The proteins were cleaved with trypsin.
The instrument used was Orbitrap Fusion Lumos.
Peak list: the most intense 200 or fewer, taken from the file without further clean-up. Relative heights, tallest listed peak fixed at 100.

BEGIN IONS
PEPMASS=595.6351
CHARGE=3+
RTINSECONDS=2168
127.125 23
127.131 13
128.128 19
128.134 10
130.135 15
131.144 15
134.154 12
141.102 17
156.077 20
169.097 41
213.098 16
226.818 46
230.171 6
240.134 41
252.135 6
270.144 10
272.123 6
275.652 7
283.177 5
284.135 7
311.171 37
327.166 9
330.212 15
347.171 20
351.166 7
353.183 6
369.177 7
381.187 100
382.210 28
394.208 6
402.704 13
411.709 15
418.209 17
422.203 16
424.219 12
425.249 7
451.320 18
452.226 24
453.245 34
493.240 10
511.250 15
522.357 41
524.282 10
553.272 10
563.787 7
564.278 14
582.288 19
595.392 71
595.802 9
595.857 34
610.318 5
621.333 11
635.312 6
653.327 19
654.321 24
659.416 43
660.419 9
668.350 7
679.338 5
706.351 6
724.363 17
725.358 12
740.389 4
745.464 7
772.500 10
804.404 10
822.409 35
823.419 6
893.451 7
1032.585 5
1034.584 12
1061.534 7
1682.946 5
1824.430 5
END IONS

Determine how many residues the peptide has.
Peptide length = 21 residues.

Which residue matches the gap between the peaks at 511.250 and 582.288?
The gap equals 71.038 and corresponds to alanine (A), which has a residue mass of 71.037.

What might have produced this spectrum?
{"EAAPAAAAAPAAPATTAPAGH": "99%"}

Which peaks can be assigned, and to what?
156.08,y1 +H
213.10,y2 +G
284.14,y3 +A
381.19,y4 +P
452.23,y5 +A
553.27,y6 +T
654.32,y7 +T
822.41,y9 +PA
411.71,y9(2+)
893.45,y10 +A
1061.53,y12 +PA
272.12,b3 +EAA
369.18,b4 +P
511.25,b6 +AA
582.29,b7 +A
653.33,b8 +A
724.36,b9 +A
804.40,y9-H2O
402.70,y9-H2O(2+)
351.17,b4-H2O
422.20,b5-H2O
493.24,b6-H2O
564.28,b7-H2O
635.31,b8-H2O
706.35,b9-H2O
141.10,internal AP-CO
169.10,internal AP
240.13,internal AAP
252.14,internal PAT-H2O
270.14,internal PAT
311.17,internal AAPA
382.21,internal PAAAA
453.25,internal PAAAAA
127.13,reporter ion
127.13,reporter ion
128.13,reporter ion
128.13,reporter ion
130.14,reporter ion
131.14,reporter ion
134.15,reporter ion
823.42,y9+i

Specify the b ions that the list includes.
b3, b4, b6, b7, b8 and b9.

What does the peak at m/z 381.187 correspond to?
m/z 381.187 is identified as y4, representing the last 4 residues (PAGH), charge 1+.

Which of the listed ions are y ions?
y1, y2, y3, y4, y5, y6, y7, y9, y10 and y12.

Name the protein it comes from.
Uncharacterized protein (Bd2577, Q6MK36), residues 53 to 73.